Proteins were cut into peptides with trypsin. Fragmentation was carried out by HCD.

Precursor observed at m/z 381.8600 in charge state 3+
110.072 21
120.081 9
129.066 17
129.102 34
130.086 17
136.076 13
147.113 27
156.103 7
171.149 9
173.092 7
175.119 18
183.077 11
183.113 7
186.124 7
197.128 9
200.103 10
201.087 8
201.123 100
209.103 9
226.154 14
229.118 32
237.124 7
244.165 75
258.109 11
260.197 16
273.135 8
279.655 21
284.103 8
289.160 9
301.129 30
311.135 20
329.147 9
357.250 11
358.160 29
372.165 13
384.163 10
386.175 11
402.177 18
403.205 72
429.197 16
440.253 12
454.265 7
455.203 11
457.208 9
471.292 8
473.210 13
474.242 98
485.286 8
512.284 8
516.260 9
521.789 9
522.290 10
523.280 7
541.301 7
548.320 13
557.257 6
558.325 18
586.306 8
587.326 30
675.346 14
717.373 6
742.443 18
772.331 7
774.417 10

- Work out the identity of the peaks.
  {"y1 +R": 175.119, "y2 +N": 289.160, "y3 +N": 403.205, "y4 +A": 474.242, "y5 +I": 587.326, "b2 +DI": 229.118, "b3 +E": 358.160, "b4 +A": 429.197, "b5 +Q": 557.257, "y3-NH3": 386.175, "a2": 201.123, "int. EAQ-H2O": 311.135, "int. EAQ": 329.147}

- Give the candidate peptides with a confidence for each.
  DIEAQIANNR
Reliability: fairly confident